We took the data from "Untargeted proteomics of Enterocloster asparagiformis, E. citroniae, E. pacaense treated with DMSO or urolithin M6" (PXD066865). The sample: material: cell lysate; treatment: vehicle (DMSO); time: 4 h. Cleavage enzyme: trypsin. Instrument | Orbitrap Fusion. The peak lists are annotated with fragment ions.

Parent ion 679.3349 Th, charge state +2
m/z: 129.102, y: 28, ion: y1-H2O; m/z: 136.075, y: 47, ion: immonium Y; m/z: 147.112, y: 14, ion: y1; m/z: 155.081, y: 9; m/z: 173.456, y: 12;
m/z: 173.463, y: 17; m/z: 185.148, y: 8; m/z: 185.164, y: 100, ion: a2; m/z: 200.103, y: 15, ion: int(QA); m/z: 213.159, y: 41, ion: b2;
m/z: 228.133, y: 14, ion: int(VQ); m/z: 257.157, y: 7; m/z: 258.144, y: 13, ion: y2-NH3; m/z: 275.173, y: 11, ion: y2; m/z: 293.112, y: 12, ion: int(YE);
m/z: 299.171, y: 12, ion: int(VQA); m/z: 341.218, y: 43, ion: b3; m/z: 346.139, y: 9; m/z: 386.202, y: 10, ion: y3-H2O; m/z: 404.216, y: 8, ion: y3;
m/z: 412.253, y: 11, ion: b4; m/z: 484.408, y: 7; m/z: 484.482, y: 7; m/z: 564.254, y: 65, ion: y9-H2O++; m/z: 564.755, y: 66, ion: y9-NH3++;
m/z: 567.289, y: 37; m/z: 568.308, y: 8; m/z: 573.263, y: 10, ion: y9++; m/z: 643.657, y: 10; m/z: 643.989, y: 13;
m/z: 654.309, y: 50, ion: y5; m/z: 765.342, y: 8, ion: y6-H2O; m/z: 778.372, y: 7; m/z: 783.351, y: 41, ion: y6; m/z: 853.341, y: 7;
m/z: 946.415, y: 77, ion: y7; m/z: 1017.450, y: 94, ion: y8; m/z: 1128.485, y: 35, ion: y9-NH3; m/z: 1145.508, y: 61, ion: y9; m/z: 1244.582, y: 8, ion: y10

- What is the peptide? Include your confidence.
  * IVQAYESYEQK, 99%